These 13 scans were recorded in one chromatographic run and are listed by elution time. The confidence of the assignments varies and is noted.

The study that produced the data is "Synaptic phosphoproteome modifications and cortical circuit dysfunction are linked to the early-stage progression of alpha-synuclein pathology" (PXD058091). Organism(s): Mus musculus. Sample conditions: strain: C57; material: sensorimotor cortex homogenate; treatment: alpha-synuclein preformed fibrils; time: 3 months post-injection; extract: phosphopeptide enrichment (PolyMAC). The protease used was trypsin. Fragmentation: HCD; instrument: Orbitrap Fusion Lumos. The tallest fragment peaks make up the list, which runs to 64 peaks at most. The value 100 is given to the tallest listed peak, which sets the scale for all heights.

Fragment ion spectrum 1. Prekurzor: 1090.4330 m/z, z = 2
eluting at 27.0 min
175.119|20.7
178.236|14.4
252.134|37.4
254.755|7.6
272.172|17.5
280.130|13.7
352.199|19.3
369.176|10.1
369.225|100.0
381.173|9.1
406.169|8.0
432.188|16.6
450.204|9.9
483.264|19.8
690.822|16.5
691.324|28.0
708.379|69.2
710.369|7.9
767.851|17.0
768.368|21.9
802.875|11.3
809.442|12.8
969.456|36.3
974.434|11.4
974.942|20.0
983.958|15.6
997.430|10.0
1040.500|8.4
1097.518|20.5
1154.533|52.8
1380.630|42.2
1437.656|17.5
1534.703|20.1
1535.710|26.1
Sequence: (ac)-AS(ph)PTS(ph)PGPEGGAC(cam)TPQNPPR 90%; or (ac)-ASPT(ph)S(ph)PGPEGGAC(cam)TPQNPPR 5%
Too few site-determining ions to place the modification firmly.
Error: +3.3 ppm
Bonds covered: 12 of 19
Protein match: Isoform 2 of Ankyrin-2 (Ank2, Q8C8R3-2)
Protein's organism: Mus musculus
Ion assignments (best match): 175.119 y1, 252.134 internal PGP, 272.172 y2, 280.130 b3-H3PO4, 352.199 y3-NH3, 369.225 y3, 381.173 b4-H3PO4, 483.264 y4, 690.822 y13++, 708.379 y6, 767.851 y15++, 969.456 y8, 1040.500 y9, 1097.518 y10, 1154.533 y11, 1380.630 y13, 1437.656 y14, 1534.703 y15, 1535.710 y15 M+1

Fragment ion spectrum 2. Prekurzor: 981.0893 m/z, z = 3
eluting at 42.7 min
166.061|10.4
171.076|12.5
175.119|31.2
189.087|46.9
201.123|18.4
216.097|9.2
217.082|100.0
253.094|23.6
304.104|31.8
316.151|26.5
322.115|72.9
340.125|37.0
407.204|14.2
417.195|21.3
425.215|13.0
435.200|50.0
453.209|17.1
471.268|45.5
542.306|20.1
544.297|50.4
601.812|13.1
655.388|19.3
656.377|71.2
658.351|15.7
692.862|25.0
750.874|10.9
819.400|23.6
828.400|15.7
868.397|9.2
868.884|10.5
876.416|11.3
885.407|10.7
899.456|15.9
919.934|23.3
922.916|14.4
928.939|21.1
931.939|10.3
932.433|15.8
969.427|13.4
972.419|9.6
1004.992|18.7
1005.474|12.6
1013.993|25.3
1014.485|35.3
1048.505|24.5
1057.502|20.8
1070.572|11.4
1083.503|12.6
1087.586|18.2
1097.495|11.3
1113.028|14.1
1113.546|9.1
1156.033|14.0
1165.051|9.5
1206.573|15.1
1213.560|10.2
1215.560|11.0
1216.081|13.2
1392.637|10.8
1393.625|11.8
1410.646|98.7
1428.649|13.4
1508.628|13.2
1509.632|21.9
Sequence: SEVTSQS(ph)GLSNSSDS(ph)LDSSTRPPSVTR 20%; or SEVTS(ph)QSGLSNSSDS(ph)LDSSTRPPSVTR 20%; or SEVTSQSGLS(ph)NSSDS(ph)LDSSTRPPSVTR 10%; or SEVTSQSGLSNSS(ph)DS(ph)LDSSTRPPSVTR 10%
Too few site-determining ions to place the modification firmly.
Ion assignments (best match): 175.119 y1, 189.087 a2, 217.082 b2, 316.151 b3, 417.195 b4, 544.297 y10++, 601.812 y11++, 656.377 y6, 658.351 y12++, 692.862 y13-H3PO4++, 1087.586 y10

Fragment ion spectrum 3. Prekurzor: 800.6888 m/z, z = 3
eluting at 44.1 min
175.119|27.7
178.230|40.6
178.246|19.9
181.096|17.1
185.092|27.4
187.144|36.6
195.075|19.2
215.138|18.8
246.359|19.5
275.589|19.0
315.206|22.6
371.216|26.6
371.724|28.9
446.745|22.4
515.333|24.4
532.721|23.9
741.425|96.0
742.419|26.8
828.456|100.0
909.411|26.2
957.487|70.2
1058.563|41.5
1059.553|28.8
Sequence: TLKES(ph)DSAEGDETESPEQLVR 45%; or TLKESDS(ph)AEGDETESPEQLVR 40%
Too few site-determining ions to place the modification firmly.
Ion assignments (best match): 175.119 y1, 185.092 internal SP, 187.144 a2, 215.138 b2, 371.216 y6++, 515.333 y4, 741.425 y6, 828.456 y7

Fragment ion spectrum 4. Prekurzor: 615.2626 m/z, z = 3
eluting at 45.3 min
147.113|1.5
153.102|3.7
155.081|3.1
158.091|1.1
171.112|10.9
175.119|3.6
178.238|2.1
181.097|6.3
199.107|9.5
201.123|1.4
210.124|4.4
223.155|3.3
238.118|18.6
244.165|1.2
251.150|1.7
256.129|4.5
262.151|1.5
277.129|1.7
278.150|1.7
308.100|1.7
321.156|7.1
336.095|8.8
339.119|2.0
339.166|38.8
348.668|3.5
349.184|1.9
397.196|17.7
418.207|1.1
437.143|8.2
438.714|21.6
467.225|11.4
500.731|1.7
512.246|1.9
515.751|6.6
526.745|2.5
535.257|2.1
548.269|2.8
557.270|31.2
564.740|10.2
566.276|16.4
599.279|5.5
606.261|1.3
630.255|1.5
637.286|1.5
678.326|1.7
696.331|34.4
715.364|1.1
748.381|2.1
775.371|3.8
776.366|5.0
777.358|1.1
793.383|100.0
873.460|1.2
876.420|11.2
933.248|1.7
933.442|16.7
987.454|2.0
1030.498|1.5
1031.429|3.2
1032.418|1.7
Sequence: SPAAPGQSPTGS(ph)VC(cam)YER 50%; or SPAAPGQSPT(ph)GSVC(cam)YER 15%; or SPAAPGQS(ph)PTGSVC(cam)YER 10%; or S(ph)PAAPGQSPTGSVC(cam)YER 10%
Too few site-determining ions to place the modification firmly.
Protein match: Cold shock domain-containing protein E1 (Csde1, Q91W50)
Protein's organism: Mus musculus
Ion assignments (best match): 155.081 internal PG, 158.091 y1-NH3, 171.112 internal PT-CO, 175.119 y1, 181.097 internal PT-H2O, 199.107 internal PT, 238.118 b3-H2O, 256.129 b3, 467.225 y3, 678.326 b8-H2O, 696.331 b8, 775.371 b9-H2O, 793.383 b9, 876.420 b10-H2O, 933.442 b11-H2O

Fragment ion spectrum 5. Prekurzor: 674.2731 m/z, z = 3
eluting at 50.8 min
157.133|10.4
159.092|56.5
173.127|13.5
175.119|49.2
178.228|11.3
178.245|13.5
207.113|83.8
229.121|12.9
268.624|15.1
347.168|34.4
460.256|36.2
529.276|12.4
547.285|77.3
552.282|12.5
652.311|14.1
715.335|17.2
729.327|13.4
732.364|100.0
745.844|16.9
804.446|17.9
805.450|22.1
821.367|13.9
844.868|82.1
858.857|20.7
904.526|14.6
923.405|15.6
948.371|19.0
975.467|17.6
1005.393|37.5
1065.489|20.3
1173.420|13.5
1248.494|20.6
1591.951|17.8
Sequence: SFS(ph)EDREDGWGQSLGDR 90%; or S(ph)FSEDREDGWGQSLGDR 10%
Too few site-determining ions to place the modification firmly.
Error: +0.7 ppm
Bonds covered: 7 of 16
Protein match: Microtubule-associated serine/threonine-protein kinase 3 (Mast3, Q3U214)
Protein's organism: Mus musculus
Ion assignments (best match): 159.092 imm W, 175.119 y1, 207.113 a2, 347.168 y3, 460.256 y4, 529.276 y5-H2O, 547.285 y5, 715.335 y7-NH3, 732.364 y7, 745.844 y13++, 844.868 y15-H3PO4++, 948.371 b8-H3PO4, 975.467 y9, 1005.393 b9-H3PO4, 1248.494 b11-H3PO4

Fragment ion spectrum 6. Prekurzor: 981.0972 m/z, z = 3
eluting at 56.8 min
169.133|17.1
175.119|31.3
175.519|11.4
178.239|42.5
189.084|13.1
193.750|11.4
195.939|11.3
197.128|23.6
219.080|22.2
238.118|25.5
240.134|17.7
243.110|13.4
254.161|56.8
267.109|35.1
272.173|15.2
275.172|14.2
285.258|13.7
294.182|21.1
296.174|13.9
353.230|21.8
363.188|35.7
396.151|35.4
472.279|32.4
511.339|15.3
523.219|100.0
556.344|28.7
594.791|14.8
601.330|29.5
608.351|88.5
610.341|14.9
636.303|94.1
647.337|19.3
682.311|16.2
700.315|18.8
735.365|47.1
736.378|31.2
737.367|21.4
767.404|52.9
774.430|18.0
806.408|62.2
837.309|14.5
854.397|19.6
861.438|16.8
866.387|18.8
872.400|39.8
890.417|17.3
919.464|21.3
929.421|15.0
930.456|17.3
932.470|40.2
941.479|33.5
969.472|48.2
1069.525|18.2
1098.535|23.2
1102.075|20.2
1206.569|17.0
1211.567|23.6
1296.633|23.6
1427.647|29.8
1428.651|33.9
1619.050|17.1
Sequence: RPVSVS(ph)PSSS(ph)QEISENQYAVIC(cam)SEK 35%; or RPVSVS(ph)PSS(ph)SQEISENQYAVIC(cam)SEK 30%; or RPVSVS(ph)PS(ph)SSQEISENQYAVIC(cam)SEK 15%
Too few site-determining ions to place the modification firmly.
Protein match: Syntaxin-binding protein 5 (Stxbp5, Q8K400)
Protein's organism: Mus musculus
Ion assignments (best match): 254.161 b2, 353.230 b3, 363.188 y3, 523.219 y4, 608.351 b6-H3PO4, 636.303 y5, 735.365 y6, 806.408 y7, 872.400 b8-H2O, 890.417 b8, 969.472 y8, 1211.567 y10, 1427.647 y12, 1428.651 y12 M+1

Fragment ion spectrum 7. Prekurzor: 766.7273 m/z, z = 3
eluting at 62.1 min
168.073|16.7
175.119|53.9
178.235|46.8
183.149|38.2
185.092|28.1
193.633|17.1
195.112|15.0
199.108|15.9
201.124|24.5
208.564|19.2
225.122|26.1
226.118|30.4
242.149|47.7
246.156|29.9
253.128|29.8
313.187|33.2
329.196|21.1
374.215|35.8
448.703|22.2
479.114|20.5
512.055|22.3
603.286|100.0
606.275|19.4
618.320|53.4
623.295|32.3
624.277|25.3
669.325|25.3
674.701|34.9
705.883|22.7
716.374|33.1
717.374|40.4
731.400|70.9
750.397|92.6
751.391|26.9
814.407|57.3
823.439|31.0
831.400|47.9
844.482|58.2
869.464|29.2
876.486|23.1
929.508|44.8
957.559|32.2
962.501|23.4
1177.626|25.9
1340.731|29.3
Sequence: LTM(ox)GMLKS(ph)PNTAILIKDEAR 55%; or LT(ph)MGM(ox)LKSPNTAILIKDEAR 15%; or LT(ph)M(ox)GMLKSPNTAILIKDEAR 15%
Too few site-determining ions to place the modification firmly.
Protein match: SRC kinase signaling inhibitor 1 (Srcin1, Q9QWI6)
Protein's organism: Mus musculus
Ion assignments (best match): 175.119 y1, 246.156 y2, 618.320 y5, 731.400 y6, 844.482 y7, 957.559 y8, 962.501 b17++, 1340.731 y12

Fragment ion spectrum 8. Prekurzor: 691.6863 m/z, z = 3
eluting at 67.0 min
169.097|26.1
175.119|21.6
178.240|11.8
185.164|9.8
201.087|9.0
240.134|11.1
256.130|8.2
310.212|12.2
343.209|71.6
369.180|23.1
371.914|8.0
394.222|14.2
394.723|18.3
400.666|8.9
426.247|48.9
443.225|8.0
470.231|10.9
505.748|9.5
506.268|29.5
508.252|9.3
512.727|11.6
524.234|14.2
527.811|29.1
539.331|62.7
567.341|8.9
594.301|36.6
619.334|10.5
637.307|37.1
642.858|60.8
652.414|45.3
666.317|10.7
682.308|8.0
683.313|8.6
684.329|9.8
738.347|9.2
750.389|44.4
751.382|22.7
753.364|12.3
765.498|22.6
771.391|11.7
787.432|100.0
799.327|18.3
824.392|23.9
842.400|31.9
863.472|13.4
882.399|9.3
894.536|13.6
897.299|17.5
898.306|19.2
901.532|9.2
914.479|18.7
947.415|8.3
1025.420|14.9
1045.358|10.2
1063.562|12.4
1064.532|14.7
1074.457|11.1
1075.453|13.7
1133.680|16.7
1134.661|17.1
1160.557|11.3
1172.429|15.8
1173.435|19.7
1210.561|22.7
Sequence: AAASGPASASAPAAEILLT(ph)PAR 90%
Error: +3.2 ppm
Bonds covered: 8 of 21
Protein match: Integral membrane protein 2C (Itm2c, Q91VK4)
Protein's organism: Mus musculus
Ion assignments: 169.097 internal PA, 175.119 y1, 201.087 internal AE, 240.134 internal APA, 256.130 internal PAS, 343.209 y3, 369.180 internal PAAE, 426.247 y4-H3PO4, 508.252 b7-H2O, 539.331 y5-H3PO4, 567.341 y11-H3PO4++, 637.307 y5, 652.414 y6-H3PO4, 666.317 b9-H2O, 684.329 b9, 750.389 y6, 753.364 b10-H2O, 765.498 y7-H3PO4, 824.392 b11-H2O, 842.400 b11, 863.472 y7, 894.536 y8-H3PO4, 1063.562 y9, 1133.680 y11-H3PO4, 1210.561 b15

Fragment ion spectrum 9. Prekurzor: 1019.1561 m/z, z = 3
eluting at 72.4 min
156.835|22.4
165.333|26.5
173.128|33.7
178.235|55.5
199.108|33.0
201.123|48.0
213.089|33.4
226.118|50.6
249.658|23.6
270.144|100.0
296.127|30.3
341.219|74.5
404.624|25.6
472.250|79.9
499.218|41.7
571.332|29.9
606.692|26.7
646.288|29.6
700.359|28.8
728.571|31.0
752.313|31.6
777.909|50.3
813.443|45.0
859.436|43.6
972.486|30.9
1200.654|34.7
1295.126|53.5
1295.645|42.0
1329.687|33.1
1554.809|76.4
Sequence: TVS(ph)VPSEGQFPEYPQEGTTKLEVPAER 75%; or TVSVPS(ph)EGQFPEYPQEGTTKLEVPAER 10%
Too few site-determining ions to place the modification firmly.
Protein match: RAS protein activator like 2 (Rasal2, E9PW37)
Protein's organism: Mus musculus
Ion assignments (best match): 173.128 a2, 201.123 b2, 226.118 internal PQ, 270.144 b3-H3PO4, 472.250 y4, 700.359 y6, 777.909 y14++, 813.443 y7, 859.436 y15++, 972.486 y17++, 1200.654 y11, 1295.126 y23++, 1329.687 y12, 1554.809 y14

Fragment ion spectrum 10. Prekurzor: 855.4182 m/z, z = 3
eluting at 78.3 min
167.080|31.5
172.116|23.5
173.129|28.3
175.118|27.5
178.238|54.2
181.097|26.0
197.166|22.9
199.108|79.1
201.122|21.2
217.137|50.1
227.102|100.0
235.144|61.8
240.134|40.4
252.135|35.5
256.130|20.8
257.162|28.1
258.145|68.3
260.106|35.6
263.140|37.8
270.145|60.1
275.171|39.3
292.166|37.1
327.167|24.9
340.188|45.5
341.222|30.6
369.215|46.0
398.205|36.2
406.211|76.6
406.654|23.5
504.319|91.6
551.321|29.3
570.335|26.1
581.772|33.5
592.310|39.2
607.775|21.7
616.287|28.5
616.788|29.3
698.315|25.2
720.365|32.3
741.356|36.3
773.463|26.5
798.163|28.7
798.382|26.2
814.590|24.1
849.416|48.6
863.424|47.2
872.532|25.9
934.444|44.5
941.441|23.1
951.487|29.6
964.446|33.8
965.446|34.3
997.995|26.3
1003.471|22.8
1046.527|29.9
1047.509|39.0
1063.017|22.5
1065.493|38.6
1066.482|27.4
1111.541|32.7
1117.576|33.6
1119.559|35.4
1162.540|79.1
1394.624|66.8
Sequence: VYKLPTAVSLYS(ph)PTDEQSVMQK 85%; or VYKLPTAVS(ph)LYSPTDEQSVMQK 10%
Too few site-determining ions to place the modification firmly.
Error: +1.8 ppm
Bonds covered: 12 of 21
Protein match: Protein piccolo (Pclo, Q9QYX7)
Protein's organism: Mus musculus
Ion assignments (best match): 235.144 a2, 252.135 internal PTA-H2O, 257.162 y2-H2O, 258.145 y2-NH3, 263.140 b2, 270.145 internal PTA, 275.171 y2, 369.215 internal PTAV, 406.211 y3, 504.319 b4, 581.772 y10++, 592.310 y5, 616.287 y11-H3PO4++, 616.788 y11-H3PO4++ M+1, 720.365 y6, 773.463 b7, 849.416 y7, 872.532 b8, 964.446 y8, 965.446 y8 M+1, 1065.493 y9, 1162.540 y10, 1394.624 y12-H3PO4

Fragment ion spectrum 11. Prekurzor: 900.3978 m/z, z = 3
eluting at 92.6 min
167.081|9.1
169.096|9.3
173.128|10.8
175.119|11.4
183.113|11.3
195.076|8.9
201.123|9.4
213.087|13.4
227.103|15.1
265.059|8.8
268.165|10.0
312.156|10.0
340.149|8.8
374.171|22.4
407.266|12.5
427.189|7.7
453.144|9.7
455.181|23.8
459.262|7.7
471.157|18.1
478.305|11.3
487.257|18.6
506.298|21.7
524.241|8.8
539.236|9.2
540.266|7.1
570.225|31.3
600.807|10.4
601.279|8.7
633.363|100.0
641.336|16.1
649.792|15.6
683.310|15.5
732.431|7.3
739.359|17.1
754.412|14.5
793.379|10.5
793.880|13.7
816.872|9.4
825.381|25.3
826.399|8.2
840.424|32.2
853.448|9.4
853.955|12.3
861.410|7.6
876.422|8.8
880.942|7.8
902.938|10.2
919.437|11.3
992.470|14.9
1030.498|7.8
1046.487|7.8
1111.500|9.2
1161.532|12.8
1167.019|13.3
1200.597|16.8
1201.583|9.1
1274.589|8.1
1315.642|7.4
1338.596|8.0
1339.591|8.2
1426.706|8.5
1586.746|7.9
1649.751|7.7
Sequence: S(ph)LPSLEDIDPDVLDSM(ox)HSLGC(cam)FR 60%; or SLPS(ph)LEDIDPDVLDSM(ox)HSLGC(cam)FR 30%
Too few site-determining ions to place the modification firmly.
Protein match: Serine/threonine-protein kinase BRSK2 (Brsk2, Q69Z98)
Protein's organism: Mus musculus
Ion assignments (best match): 175.119 y1, 183.113 b2-H3PO4, 539.236 y4, 739.359 y6, 793.379 y14-CH4SO++, 793.880 y14-CH4SO++ M+1, 816.872 y14-NH3++, 825.381 y14++, 876.422 y7, 1046.487 y9-CH4SO, 1161.532 y20++, 1338.596 y11, 1339.591 y11 M+1, 1649.751 y14

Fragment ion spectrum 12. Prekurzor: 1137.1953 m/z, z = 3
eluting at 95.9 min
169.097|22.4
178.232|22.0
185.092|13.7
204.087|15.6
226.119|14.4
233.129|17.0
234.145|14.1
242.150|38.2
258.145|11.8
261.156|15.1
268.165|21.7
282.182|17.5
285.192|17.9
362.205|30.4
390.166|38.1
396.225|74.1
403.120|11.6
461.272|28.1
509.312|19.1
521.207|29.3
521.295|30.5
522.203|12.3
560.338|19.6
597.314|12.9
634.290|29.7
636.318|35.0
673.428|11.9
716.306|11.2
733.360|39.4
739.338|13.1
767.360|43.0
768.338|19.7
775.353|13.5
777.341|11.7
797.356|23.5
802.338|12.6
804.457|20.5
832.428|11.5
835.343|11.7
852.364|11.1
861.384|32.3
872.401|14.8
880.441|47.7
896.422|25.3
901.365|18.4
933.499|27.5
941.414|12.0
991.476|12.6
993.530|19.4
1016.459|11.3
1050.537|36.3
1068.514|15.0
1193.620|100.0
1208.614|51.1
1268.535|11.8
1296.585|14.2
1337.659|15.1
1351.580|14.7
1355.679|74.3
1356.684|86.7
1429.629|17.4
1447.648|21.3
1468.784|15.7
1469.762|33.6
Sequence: LQSTEFS(ph)PSGSEAGSPGLQIYPYEMLVVTNK 50%; or LQSTEFSPSGSEAGS(ph)PGLQIYPYEMLVVTNK 15%; or LQS(ph)TEFSPSGSEAGSPGLQIYPYEMLVVTNK 10%; or LQST(ph)EFSPSGSEAGSPGLQIYPYEMLVVTNK 5%
Too few site-determining ions to place the modification firmly.
Protein match: Isoform 2 of Dematin (Dmtn, Q9WV69-2)
Protein's organism: Mus musculus
Ion assignments (best match): 242.150 b2, 261.156 y2, 268.165 internal PGL, 362.205 y3, 390.166 internal PYE, 396.225 internal PGLQ, 461.272 y4, 521.207 internal PYEM, 560.338 y5, 597.314 y10++, 634.290 internal PYEML, 673.428 y6, 733.360 internal PYEMLV, 775.353 b7-H3PO4, 804.457 y7, 872.401 b8-H3PO4, 933.499 y8, 1016.459 b10-H3PO4, 1193.620 y10, 1356.684 y11, 1447.648 b15-H3PO4, 1469.762 y12

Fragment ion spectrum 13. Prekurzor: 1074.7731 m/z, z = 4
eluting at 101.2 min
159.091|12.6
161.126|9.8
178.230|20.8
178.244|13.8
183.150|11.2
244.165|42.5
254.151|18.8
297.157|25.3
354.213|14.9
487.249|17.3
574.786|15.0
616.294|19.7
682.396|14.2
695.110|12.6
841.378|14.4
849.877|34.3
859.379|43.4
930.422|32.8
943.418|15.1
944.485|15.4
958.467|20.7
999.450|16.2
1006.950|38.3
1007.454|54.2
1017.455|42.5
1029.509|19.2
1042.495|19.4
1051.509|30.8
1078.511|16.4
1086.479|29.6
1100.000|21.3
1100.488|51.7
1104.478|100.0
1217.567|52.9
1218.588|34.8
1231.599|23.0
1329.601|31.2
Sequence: LRTES(ph)IEEHATPNSAPAQWPGVSSLINLLSSAQDEDQPK 50%; or LRT(ph)ESIEEHATPNSAPAQWPGVSSLINLLSSAQDEDQPK 20%; or LRTESIEEHAT(ph)PNSAPAQWPGVSSLINLLSSAQDEDQPK 15%; or LRTESIEEHATPNS(ph)APAQWPGVSSLINLLSSAQDEDQPK 5%
Too few site-determining ions to place the modification firmly.
Protein match: DmX-like protein 2 (Dmxl2, Q8BPN8)
Protein's organism: Mus musculus
Ion assignments (best match): 159.091 imm W, 244.165 y2, 254.151 internal PGV, 297.157 internal PAQ, 354.213 b3-NH3, 487.249 y4, 574.786 b10-H3PO4++, 616.294 y5, 682.396 b6-H3PO4, 841.378 y7-H2O, 849.877 b15-H2O++, 859.379 y7, 930.422 y8, 999.450 y9-H2O, 1006.950 b18++, 1007.454 b18++ M+1, 1017.455 y9, 1086.479 y10-H2O, 1100.000 b19++, 1104.478 y10, 1217.567 y11, 1329.601 b11-H2O